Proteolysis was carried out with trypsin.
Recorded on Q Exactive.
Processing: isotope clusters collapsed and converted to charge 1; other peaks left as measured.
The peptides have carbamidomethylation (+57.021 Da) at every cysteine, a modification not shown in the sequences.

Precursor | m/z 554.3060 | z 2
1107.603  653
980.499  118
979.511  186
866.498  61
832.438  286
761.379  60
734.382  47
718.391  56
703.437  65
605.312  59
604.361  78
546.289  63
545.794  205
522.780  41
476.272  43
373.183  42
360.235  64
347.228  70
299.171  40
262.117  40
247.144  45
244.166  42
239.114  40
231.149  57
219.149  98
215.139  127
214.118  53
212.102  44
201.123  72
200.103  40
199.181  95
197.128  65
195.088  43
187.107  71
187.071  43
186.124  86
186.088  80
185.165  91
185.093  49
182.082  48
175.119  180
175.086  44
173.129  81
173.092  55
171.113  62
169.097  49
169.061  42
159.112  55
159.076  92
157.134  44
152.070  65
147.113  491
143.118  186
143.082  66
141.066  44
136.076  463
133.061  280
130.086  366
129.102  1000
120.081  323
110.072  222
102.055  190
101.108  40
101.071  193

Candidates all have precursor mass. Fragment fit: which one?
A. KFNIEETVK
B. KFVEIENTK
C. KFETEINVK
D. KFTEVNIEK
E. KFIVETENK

A, peptide KFNIEETVK. Matched b and y ions per candidate: 8 for A, 3 for B, 3 for C, 3 for D and 3 for E.

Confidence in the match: 0.99
Ion assignments:
- a1, 101.11
- Imm-E, 102.06
- Imm-F, 120.08
- y1-H2O, 129.10
- y1-NH3, 130.09
- y1, 147.11
- y3, 347.23
- b3-NH3, 373.18
- y4, 476.27
- precursor-NH3++, 545.79
- y5, 605.31
- y6, 718.39
- b6, 761.38
- y7, 832.44
- y8, 979.51
- precursor, 1107.60